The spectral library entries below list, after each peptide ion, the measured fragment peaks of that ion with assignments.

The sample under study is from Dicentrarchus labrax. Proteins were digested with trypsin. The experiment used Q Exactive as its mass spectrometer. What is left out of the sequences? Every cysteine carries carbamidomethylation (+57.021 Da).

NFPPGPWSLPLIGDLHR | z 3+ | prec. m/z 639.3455
[136.076,292]
[144.565,109]
[147.113,90]
[157.134,112]
[159.092,119] imm(W)
[169.097,126]
[171.077,102]
[173.128,109] int SL-CO
[175.087,145]
[175.119,361] y1
[183.149,332] int LP-CO
[201.124,171] int SL
[211.144,168] int LP
[217.097,253]
[228.135,86]
[234.124,934] a2
[247.075,174]
[252.134,86] int PPG
[262.119,162] b2
[271.176,154]
[298.140,86]
[300.156,139]
[341.193,100]
[359.172,127] b3
[362.102,283]
[410.218,95]
[419.250,96]
[425.262,489] y3
[442.728,116]
[503.257,128]
[525.246,85] int PGPWS
[535.265,97] int PPGPW
[540.288,192] y4
[541.275,99]
[597.310,1000] y5
[604.286,181]
[615.359,107]
[622.297,220] int PPGPWS
[666.322,120]
[690.287,108]
[700.438,99]
[707.388,107]
[710.394,508] y6
[717.371,180]
[735.381,399]
[735.610,104]
[775.352,201]
[823.479,116] y7
[827.956,515] y15^2
[831.434,230]
[850.483,123]
[920.529,990] y8
[934.547,316]
[938.434,98]
[944.520,96]
[945.521,425]
[1022.549,92]
[1031.550,462]
[1078.671,92]
[1120.645,126] y10
[1144.629,222]
[1230.646,95]
[1609.824,97]
[1760.275,93]
Match probability: 99%

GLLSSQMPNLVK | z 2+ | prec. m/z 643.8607
[101.071,124] imm(Q)
[120.081,91]
[129.066,89]
[129.102,106] y1-H2O
[130.086,124] y1-NH3
[136.076,61]
[143.118,745] a2
[147.113,244] y1
[155.081,97]
[169.134,41]
[171.113,602] b2
[173.128,120] int LS-CO
[175.119,53]
[183.113,55] int LS-H2O
[197.128,47]
[199.180,294] int LL-CO
[200.103,326]
[201.123,232] int LS
[212.103,161] int PN
[216.098,91] int SQ
[227.175,126] int LL
[228.134,48] int NL
[239.175,96]
[244.166,51]
[246.181,128] y2
[270.144,45]
[271.140,55]
[271.176,142]
[284.197,200] b3
[299.171,106]
[303.130,75] int SSQ
[325.187,337] int PNL
[327.166,52]
[353.218,52] b4-H2O
[359.265,60] y3
[371.229,95] b4
[375.235,48]
[396.260,65]
[424.255,167] int PNLV
[456.228,61] int MPNL
[462.267,92]
[553.334,56] y5-NH3
[555.296,47]
[567.261,48]
[570.361,1000] y5
[575.351,163]
[674.419,132]
[701.401,342] y6
[758.347,41]
[803.461,128]
[811.448,44]
[812.430,99] y7-NH3
[813.495,72]
[814.493,86]
[829.459,115] y7
[916.491,359] y8
[918.488,269]
[985.510,40] y9-H2O
[986.500,43] y9-NH3
[989.525,460]
[1003.523,578] y9
[1058.562,56]
[1088.591,47]
[1116.607,87] y10
Match probability: 99%

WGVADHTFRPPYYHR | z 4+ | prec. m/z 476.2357
[132.081,246]
[136.076,111] imm(Y)
[142.065,33]
[147.113,85]
[157.097,108]
[159.092,277] imm(W)
[170.060,1000]
[175.119,261] y1
[183.113,36]
[185.056,32]
[185.165,58]
[187.144,129]
[195.040,32]
[199.086,42]
[199.181,124]
[200.139,101]
[201.123,34]
[203.103,84]
[215.139,65]
[227.081,89]
[227.175,27]
[228.135,44] int GVA
[229.155,44]
[230.077,36]
[231.098,107]
[253.093,34]
[287.150,32]
[312.178,34] y2
[315.166,31]
[324.130,25] int ADH
[326.150,31]
[360.700,49]
[405.225,26] int TFR
[416.709,35] y6^2
[452.563,35]
[452.897,44]
[510.257,49]
[512.214,41]
[541.308,26]
[568.294,81] y8^2
[607.323,106]
[617.325,30]
[618.818,153] y9^2
[623.316,35]
[656.292,30]
[663.346,49]
[672.403,46]
[678.341,47] y10-H2O^2
[678.840,50] y10-NH3^2
[687.346,104] y10^2
[687.851,105] y10^2+i
[720.401,153]
[723.402,117]
[727.345,79]
[735.358,31] y5
[736.401,62]
[737.401,71]
[744.859,44] y11^2
[771.874,29] y12-NH3^2
[780.379,100] y12^2
[780.880,104] y12^2+i
[785.334,47]
[832.407,189] y6
[884.404,29]
Match probability: 99%

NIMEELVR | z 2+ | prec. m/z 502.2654
[70.029,10]
[70.066,71]
[72.082,96] imm(V)
[84.045,37] imm(E-H2O)
[84.082,32]
[86.097,561] imm(L/I)
[87.056,38] a1
[88.040,174]
[102.055,29] imm(E)
[104.053,90] imm(M)
[110.072,27]
[112.087,15] imm(R-NH3)
[120.081,125]
[129.102,41]
[130.065,16]
[130.087,28]
[136.076,88]
[138.055,16]
[141.102,74]
[147.113,35]
[155.118,149]
[157.134,24]
[158.093,20] y1-NH3
[159.092,11]
[169.133,20]
[175.119,143] y1
[183.113,154]
[185.165,20] int LV-CO
[200.139,1000] a2
[201.123,31]
[213.160,10] int LV
[215.139,18]
[217.137,26]
[228.135,151] b2
[233.095,14] int ME-CO
[249.124,15]
[257.161,22] y2-NH3
[261.091,29] int ME
[273.616,14]
[274.188,27] y2
[299.062,12]
[315.134,29]
[322.187,14]
[325.122,19]
[359.175,22] b3
[370.246,12] y3-NH3
[372.177,12] int EEL
[387.272,59] y3
[390.133,56] int MEE
[435.271,16]
[450.236,32]
[464.185,18]
[485.242,14]
[498.305,11] y4-H2O
[516.314,114] y4
[545.718,15]
[620.352,11]
[627.248,20]
[627.347,25] y5-H2O
[639.309,16]
[645.356,184] y5
[770.347,12]
[776.397,361] y6
[899.464,32]
Match probability: 99%

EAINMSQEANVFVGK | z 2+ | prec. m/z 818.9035
[120.081,347] imm(F)
[129.102,437] y1-H2O
[130.086,128] y1-NH3
[136.076,422]
[144.560,82]
[147.113,329] y1
[155.082,139]
[157.134,86] int AI-CO
[159.092,123]
[170.092,99]
[173.092,290] a2
[175.119,194]
[183.077,238] b2-H2O
[185.128,96] int AI
[185.165,177]
[186.124,233] y2-H2O
[201.087,1000] b2
[204.134,984] y2
[211.144,123]
[213.160,154]
[216.098,118] int SQ
[218.095,95] int NM-CO
[227.103,118]
[228.134,418] int IN
[233.165,129]
[239.102,85]
[246.091,162] int NM
[261.160,125]
[268.165,228]
[284.196,177]
[285.156,83] int ANV
[296.161,266] b3-H2O
[299.139,195]
[299.171,79] int AIN
[303.203,364] y3
[314.171,241] b3
[315.130,87] int EAN
[339.203,176]
[365.182,157]
[396.186,81]
[410.203,253] b4-H2O
[432.224,81] int ANVF
[450.271,951] y4
[466.230,184]
[525.231,123]
[541.242,196] b5-H2O
[549.339,177] y5
[559.253,85] b5
[629.292,178]
[663.382,184] y6
[734.420,335] y7
[760.335,90]
[826.384,100]
[863.460,476] y8
[875.435,138]
[906.428,114]
[974.500,190] y9-NH3
[991.516,234] y9
[996.556,100]
[1050.871,93]
[1078.553,741] y10
[1150.013,81]
[1209.590,333] y11
[1323.638,347] y12
Match probability: 99%

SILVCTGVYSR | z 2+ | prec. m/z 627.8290
[88.197,119]
[89.715,118]
[92.486,231]
[100.224,139]
[100.268,133]
[105.117,125]
[110.072,162]
[120.081,216]
[133.018,124]
[133.043,236] imm(C(cam))
[154.669,121]
[155.251,123]
[173.129,1000] a2
[178.099,122]
[185.165,371]
[191.100,119]
[196.766,155]
[197.129,188]
[201.124,781] b2
[282.181,146]
[282.999,175]
[283.349,137]
[296.197,133] b3-H2O
[314.207,532] b3
[342.932,131]
[349.972,148]
[442.746,135]
[530.341,168]
[581.303,203] y5
[643.427,153]
[674.703,136]
[682.352,270] y6
[731.035,129]
[735.743,149]
[842.380,907] y7
[865.748,148]
[941.453,645] y8
[1054.537,279] y9
Match probability: 99%